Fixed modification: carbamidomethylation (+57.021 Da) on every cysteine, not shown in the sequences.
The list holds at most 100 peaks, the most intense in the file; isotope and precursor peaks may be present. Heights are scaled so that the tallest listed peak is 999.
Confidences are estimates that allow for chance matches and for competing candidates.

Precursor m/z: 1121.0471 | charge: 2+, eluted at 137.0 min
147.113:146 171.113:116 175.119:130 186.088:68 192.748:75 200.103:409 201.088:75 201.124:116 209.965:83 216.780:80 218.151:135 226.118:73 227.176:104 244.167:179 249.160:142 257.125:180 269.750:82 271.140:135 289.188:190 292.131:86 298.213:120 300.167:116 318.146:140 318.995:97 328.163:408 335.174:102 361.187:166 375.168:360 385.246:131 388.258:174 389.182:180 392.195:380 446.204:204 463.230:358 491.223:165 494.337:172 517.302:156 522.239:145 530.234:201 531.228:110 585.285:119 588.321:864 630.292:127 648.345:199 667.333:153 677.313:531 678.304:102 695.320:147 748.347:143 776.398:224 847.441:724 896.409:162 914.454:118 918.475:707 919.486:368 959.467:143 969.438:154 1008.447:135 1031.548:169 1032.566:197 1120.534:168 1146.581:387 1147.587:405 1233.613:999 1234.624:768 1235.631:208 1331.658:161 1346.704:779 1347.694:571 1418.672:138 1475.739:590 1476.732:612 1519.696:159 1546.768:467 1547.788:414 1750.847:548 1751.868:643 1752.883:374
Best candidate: GAAAGYGFAELSDLAAQMEVAAK
P(correct): 99%
Formula: C98H153N25O33S
Precursor mass error: +0.6 ppm
Protein match: Hpt domain-containing protein (B9G79_16815, A0A1Z3NCA6)
Protein's organism: Bdellovibrio bacteriovorus
Order taken from the database: G1-A3, G7-F8
Peaks accounted for: 147.11 = y_1, 218.15 = y_2, 289.19 = y_3, 388.26 = y_4, 517.30 = y_5, 648.35 = y_6, 776.40 = y_7, 847.44 = y_8, 918.48 = y_9, 1031.55 = y_10, 1146.58 = y_11, 1233.61 = y_12, 1346.70 = y_13, 1475.74 = y_14, 1546.77 = y_15, 1750.85 = y_17, 200.10 = b_3, 271.14 = b_4, 328.16 = b_5, 491.22 = b_6, 695.32 = b_8, 201.12 = y_2-17, 530.23 = b_7-18, 677.31 = b_8-18, 748.35 = b_9-18, 300.17 = a_5, 463.23 = a_6, 171.11 = int. VA, 201.09 = int. AE, 292.13 = int. AGY, 919.49 = y_9 M+1, 1147.59 = y_11 M+1, 1234.62 = y_12 M+1, 1235.63 = y_12 M+2, 1476.73 = y_14 M+1

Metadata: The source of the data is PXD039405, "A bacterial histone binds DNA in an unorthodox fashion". Sample details: organism: Bdellovibrio bacteriovorus; material: cells; extract: whole cell extract; method: Q Exactive, HCD, 120 min gradient. For digestion, trypsin was used. Fragment ions were generated by HCD.